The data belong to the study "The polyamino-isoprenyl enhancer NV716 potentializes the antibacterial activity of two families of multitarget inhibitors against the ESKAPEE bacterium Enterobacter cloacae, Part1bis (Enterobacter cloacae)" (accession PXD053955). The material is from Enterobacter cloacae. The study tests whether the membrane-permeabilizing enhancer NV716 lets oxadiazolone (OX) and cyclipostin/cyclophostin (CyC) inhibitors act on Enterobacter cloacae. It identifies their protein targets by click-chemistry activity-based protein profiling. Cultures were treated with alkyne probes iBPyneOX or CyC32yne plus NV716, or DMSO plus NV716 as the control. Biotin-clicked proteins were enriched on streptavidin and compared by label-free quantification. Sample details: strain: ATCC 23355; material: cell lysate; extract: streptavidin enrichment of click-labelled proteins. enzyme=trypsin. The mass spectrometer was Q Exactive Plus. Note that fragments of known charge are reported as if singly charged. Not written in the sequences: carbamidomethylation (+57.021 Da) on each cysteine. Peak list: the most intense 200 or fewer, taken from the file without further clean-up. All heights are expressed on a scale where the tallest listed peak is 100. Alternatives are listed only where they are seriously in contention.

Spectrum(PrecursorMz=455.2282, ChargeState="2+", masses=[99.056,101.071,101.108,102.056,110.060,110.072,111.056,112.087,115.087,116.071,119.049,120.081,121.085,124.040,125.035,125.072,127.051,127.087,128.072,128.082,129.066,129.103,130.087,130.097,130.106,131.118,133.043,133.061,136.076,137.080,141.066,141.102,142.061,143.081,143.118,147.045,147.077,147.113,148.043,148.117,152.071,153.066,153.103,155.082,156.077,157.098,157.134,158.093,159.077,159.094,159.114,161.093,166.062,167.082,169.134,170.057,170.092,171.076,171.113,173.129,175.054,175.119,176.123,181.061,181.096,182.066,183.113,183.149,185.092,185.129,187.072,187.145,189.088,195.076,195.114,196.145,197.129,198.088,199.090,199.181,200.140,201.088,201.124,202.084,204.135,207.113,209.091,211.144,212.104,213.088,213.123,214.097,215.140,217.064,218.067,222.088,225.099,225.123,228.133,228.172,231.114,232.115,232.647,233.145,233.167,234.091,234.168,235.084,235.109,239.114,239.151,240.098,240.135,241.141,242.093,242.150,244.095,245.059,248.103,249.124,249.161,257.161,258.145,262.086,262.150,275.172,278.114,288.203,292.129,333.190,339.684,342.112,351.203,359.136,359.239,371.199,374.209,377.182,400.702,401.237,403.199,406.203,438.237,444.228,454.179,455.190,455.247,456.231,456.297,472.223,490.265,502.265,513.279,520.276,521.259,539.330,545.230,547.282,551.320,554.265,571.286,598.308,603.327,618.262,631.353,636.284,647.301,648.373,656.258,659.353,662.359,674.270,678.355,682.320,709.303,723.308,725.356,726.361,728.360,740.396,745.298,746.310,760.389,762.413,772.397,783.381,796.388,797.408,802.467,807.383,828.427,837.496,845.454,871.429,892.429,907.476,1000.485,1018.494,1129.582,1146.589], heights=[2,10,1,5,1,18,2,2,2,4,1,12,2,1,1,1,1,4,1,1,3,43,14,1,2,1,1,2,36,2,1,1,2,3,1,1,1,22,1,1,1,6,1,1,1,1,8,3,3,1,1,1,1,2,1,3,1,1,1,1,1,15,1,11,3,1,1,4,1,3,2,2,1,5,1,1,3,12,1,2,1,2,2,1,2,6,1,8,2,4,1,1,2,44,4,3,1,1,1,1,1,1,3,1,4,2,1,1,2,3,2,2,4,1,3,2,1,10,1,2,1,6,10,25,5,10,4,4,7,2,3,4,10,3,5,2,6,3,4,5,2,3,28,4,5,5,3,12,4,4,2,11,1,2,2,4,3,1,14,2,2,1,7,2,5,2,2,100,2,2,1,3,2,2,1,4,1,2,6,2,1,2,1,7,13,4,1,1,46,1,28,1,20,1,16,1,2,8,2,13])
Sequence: M[Oxidation]NPLYQK - 99%
Mass error: -0.8 ppm
Matched intensity: 39%
Bond coverage: 6 of 6
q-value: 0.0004
Order not shown by the fragments: none
Fragment annotation: {"648.373": "y(5)", "129.103": "y(1)-H2O", "136.076": "Y immonium", "438.237": "y(3)", "262.086": "b(2)", "147.113": "y(1)", "130.087": "y(1)-NH3", "551.320": "y(4)", "198.088": "b(2)-CH4SO", "502.265": "internal PLYQ", "275.172": "y(2)", "258.145": "y(2)-NH3", "101.071": "Q immonium", "245.059": "b(2)-NH3", "762.413": "y(6)", "374.209": "internal PLY", "257.161": "y(2)-H2O", "472.223": "b(4)", "444.228": "a(4)", "342.112": "b(3)-NH3", "359.136": "b(3)", "130.106": "y(1)-H2O+i", "137.080": "Y immonium+i", "618.262": "b(5)-NH3", "571.286": "b(5)-CH4SO", "234.091": "a(2)", "148.117": "y(1)+i", "199.090": "b(2)-CH4SO+i", "101.108": "K immonium"}